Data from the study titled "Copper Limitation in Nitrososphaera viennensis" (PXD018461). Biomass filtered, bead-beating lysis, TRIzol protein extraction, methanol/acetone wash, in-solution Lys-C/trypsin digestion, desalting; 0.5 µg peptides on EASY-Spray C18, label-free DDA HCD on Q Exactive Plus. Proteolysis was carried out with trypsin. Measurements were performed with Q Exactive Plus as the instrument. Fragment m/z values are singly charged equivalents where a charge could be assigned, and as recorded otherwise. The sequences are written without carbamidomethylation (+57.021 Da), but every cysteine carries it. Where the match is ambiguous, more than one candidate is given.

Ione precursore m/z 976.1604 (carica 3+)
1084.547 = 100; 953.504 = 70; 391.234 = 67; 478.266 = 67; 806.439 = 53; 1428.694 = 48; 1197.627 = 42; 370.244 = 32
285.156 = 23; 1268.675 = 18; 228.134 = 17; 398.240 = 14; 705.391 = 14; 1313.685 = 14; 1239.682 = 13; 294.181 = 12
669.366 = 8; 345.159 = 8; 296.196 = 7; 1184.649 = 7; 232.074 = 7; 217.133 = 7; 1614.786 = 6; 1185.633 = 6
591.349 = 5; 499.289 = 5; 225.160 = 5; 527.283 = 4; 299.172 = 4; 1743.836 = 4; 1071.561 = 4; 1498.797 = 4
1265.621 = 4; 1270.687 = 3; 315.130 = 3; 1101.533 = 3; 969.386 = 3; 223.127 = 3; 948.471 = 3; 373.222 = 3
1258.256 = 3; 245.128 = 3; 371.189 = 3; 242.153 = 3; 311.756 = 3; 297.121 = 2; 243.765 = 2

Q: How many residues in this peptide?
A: Residue count: 27.

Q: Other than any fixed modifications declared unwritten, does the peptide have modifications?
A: No, none to report.

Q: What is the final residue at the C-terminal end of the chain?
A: Residue: lysine (K).

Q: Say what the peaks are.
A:
  217.133 internal PF-CO
  228.134 b3+
  232.074 internal CA
  245.128 internal PF
  285.156 b4+
  294.181 y2+
  297.121 internal EGQ-H2O
  315.130 internal EGQ
  345.159 internal CAL
  370.244 a5+
  371.189 internal AGIE
  373.222 y3-H2O+
  391.234 y3+
  398.240 b5+
  478.266 y4+
  499.289 a6+
  527.283 b6+
  591.349 y5+
  705.391 y6+
  806.439 y7+
  953.504 y8+
  1071.561 b11+
  1084.547 y9+
  1184.649 b12+
  1197.627 y10+
  1268.675 y11+
  1313.685 b13+
  1428.694 y12+

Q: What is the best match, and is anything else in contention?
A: GVAGIESLSKELEGQCALMFTNISPFK
How sure: 99%